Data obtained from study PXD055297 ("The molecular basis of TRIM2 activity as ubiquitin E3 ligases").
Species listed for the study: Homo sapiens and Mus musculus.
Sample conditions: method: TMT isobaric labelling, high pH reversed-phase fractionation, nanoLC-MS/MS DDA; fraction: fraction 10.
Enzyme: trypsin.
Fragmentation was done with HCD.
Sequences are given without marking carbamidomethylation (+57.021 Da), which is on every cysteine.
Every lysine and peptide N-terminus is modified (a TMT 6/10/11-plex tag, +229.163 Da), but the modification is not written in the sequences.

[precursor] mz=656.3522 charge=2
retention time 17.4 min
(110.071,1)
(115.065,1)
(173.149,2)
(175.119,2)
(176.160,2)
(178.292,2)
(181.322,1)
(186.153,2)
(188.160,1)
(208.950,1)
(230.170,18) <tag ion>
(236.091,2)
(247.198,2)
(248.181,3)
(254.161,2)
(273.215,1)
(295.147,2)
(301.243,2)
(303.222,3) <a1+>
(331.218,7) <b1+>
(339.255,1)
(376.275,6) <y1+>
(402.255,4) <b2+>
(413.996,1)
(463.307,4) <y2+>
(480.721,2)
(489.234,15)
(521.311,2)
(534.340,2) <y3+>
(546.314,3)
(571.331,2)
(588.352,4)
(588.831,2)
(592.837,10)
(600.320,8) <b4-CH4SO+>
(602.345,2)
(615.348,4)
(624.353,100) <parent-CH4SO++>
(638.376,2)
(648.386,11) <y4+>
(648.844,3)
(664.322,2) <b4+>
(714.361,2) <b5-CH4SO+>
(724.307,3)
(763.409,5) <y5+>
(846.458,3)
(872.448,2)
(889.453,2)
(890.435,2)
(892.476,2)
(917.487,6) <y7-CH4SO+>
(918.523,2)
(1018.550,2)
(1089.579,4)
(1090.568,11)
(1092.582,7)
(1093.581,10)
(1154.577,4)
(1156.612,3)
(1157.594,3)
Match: TAM(ox)DNASK, probability 90%
Modified residues: oxidation on M3; Formula: C48[13C]8H96N12[15N]2O19S; Calculated monoisotopic mass: 1310.6906 Da; Matched intensity: 56%; Cleavages seen: 7 of 7; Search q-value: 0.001; Termini: one end was not made by the enzyme; Order not shown by the fragments: none